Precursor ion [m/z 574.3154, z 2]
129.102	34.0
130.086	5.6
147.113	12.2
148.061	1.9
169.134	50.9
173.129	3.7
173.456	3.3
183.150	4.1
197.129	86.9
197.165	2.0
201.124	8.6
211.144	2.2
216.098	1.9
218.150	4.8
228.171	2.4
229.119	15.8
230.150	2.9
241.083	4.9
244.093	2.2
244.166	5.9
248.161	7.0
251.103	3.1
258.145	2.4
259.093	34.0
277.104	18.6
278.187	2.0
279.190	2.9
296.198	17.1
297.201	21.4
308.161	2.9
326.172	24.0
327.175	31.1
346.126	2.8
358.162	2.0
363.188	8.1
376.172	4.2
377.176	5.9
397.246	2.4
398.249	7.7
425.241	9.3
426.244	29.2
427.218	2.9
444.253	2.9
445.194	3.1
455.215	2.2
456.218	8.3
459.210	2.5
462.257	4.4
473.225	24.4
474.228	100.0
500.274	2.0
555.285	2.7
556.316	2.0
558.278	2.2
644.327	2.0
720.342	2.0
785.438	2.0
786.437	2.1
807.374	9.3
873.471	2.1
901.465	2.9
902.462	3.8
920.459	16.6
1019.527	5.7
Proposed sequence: KVISEEVSEK (probable)
Mods: none | Theoretical neutral mass: 1146.6132 Da | Precursor error: +2.6 ppm | Share of listed intensity explained: 15% | Bonds covered: 7 of 9 | Organism: Fusobacterium nucleatum | Stretches of unproven order: S8-E9
Assignments:
129.102	34.0 y1-H2O
130.086	5.6 y1-NH3
147.113	12.2 y1
148.061	1.9 none
169.134	50.9 none
173.129	3.7 none
173.456	3.3 none
183.150	4.1 none
197.129	86.9 none
197.165	2.0 none
201.124	8.6 none
211.144	2.2 b2-NH3
216.098	1.9 none
218.150	4.8 none
228.171	2.4 b2
229.119	15.8 none
230.150	2.9 none
241.083	4.9 none
244.093	2.2 none
244.166	5.9 none
248.161	7.0 none
251.103	3.1 none
258.145	2.4 y2-H2O
259.093	34.0 none
277.104	18.6 none
278.187	2.0 none
279.190	2.9 none
296.198	17.1 none
297.201	21.4 none
308.161	2.9 none
326.172	24.0 none
327.175	31.1 none
346.126	2.8 none
358.162	2.0 none
363.188	8.1 y3
376.172	4.2 none
377.176	5.9 none
397.246	2.4 none
398.249	7.7 none
425.241	9.3 none
426.244	29.2 none
427.218	2.9 none
444.253	2.9 none
445.194	3.1 none
455.215	2.2 none
456.218	8.3 none
459.210	2.5 none
462.257	4.4 y4
473.225	24.4 none
474.228	100.0 none
500.274	2.0 none
555.285	2.7 none
556.316	2.0 none
558.278	2.2 none
644.327	2.0 none
720.342	2.0 y6
785.438	2.0 b7
786.437	2.1 none
807.374	9.3 y7
873.471	2.1 none
901.465	2.9 none
902.462	3.8 none
920.459	16.6 y8
1019.527	5.7 y9

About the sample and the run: This sample is of Fusobacterium nucleatum subsp. nucleatum ATCC 23726 origin. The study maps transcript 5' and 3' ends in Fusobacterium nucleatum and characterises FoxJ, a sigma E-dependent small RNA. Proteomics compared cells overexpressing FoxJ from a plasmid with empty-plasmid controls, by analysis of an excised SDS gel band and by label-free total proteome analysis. Recorded for this sample: strain: ATCC 23726; material: cells; genome: NZ_CP028109.1. Digested with trypsin. Fragment spectra were generated by HCD and measured on Orbitrap Fusion.